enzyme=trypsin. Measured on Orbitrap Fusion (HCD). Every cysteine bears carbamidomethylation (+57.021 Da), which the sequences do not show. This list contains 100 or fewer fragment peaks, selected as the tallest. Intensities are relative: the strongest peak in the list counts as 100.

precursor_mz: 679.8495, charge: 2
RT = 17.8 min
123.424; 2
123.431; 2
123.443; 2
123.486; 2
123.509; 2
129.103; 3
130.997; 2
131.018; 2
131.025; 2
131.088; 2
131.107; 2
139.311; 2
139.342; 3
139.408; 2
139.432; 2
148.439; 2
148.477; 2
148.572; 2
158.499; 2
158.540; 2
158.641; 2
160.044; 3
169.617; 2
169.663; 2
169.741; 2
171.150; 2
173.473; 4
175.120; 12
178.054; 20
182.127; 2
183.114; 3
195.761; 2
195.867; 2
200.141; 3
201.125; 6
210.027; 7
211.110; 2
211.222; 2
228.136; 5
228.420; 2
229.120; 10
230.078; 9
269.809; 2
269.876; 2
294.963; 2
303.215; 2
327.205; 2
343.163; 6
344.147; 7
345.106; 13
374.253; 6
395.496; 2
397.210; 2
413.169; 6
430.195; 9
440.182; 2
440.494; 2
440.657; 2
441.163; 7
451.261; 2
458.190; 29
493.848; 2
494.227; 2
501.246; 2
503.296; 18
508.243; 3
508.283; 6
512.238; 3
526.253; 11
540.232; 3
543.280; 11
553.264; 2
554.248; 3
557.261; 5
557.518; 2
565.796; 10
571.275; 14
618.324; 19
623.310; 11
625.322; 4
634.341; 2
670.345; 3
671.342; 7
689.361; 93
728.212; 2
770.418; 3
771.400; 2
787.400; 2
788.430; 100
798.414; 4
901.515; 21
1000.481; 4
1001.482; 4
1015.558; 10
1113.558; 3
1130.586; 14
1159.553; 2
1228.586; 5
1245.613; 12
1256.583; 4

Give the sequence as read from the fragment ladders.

Precursor record: m/z 679.8495 | charge 2+ | neutral mass 1357.684 Da.

For the y series, read from the C-terminus and start from water plus a proton (19.018):
y1 175.120: +156.102 = R
y2 303.215: +128.095 = K
y3 374.253: +71.038 = A
y4 503.296: +129.043 = E
y5 618.324: +115.028 = D
y6 689.361: +71.037 = A
y7 788.430: +99.069 = V
y8 901.515: +113.085 = L/I
y9 1015.558: +114.043 = N
y10 1130.586: +115.028 = D
y11 1245.613: +115.027 = D
Between the last y ion and the whole peptide (MH+): 113.08 = L/I

Starting from a proton (1.007), the b series reads from the N-terminus:
b2 229.120: +228.113 = a gap consistent with D + L/I, or E + V, or M + P
b3 344.147: +115.027 = D
b4 458.190: +114.043 = N
b5 571.275: +113.085 = L/I
b6 670.345: +99.070 = V

This spectrum was matched to IDDNLVADEAKR, which has a computed mass of 1357.684 Da. Caveat: nothing in these steps tells L from I.

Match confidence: 99%
Peak annotations: 175.120: y1 +R; 303.215: y2 +K; 374.253: y3 +A; 503.296: y4 +E; 618.324: y5 +D; 689.361: y6 +A; 788.430: y7 +V; 901.515: y8 +L; 451.261: y8(2+); 1015.558: y9 +N; 508.283: y9(2+); 1130.586: y10 +D; 565.796: y10(2+); 1245.613: y11 +D; 623.310: y11(2+); 229.120: b2 +ID; 344.147: b3 +D; 458.190: b4 +N; 571.275: b5 +L; 670.345: b6 +V; 770.418: y7-H2O; 771.400: y7-NH3; 1113.558: y10-NH3; 1228.586: y11-NH3; 211.110: b2-H2O; 440.182: b4-H2O; 441.163: b4-NH3; 553.264: b5-H2O; 554.248: b5-NH3; 201.125: a2; 430.195: a4; 543.280: a5; 671.342: parent-NH3(2+); 200.141: int. AK; 228.136: int. NL; 230.078: int. DN; 327.205: int. NLV; 343.163: int. DNL; 345.106: int. DDN